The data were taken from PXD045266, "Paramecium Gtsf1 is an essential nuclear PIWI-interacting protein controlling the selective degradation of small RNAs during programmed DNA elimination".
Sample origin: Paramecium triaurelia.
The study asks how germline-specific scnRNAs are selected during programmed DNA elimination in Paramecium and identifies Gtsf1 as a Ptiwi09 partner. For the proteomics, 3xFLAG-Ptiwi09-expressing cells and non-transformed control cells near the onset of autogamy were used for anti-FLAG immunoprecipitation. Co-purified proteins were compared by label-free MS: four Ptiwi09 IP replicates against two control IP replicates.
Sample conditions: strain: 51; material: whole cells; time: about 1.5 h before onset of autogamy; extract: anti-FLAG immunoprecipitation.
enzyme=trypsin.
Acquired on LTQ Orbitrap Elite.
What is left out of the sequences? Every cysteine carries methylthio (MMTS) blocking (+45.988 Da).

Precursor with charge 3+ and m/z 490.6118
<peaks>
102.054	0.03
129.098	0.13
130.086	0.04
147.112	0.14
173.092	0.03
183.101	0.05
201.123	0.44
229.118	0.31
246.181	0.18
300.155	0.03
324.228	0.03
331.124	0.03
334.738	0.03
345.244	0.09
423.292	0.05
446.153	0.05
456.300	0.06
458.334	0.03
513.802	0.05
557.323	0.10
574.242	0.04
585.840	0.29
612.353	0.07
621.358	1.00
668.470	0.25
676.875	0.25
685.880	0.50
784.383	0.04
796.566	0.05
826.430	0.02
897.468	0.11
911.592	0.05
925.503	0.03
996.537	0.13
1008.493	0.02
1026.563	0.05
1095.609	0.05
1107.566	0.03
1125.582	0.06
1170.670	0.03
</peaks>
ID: VEAGSDDKPLIVVK
Probability: 0.99
Close rivals: n/a
Mods: none
Chemical formula: C65H112N16O22
Precursor error: -0.1 ppm
Cleavages seen: 10 of 13
From protein: Heat shock protein 70 (POCTA_138.1.T1210008, A0A8S1XH90)
Precursor neutral mass: 1468.814 Da
Stretches of unproven order: G4-D6, P9-L10
Peaks accounted for:
621.358,y12++
685.880,y13++
201.123,a2
229.118,b2
585.840,y11++
676.875,y13-H2O++
668.470,y6
246.181,y2
147.112,y1
612.353,y12-H2O++
1125.582,b11
456.300,y8++
796.566,y7
911.592,y8
130.086,y1-NH3
1170.670,y11
102.054,immonium E
1107.566,b11-H2O
334.738,y6++
331.124,int. AGSD
300.155,b3
324.228,int. PLI
458.334,y4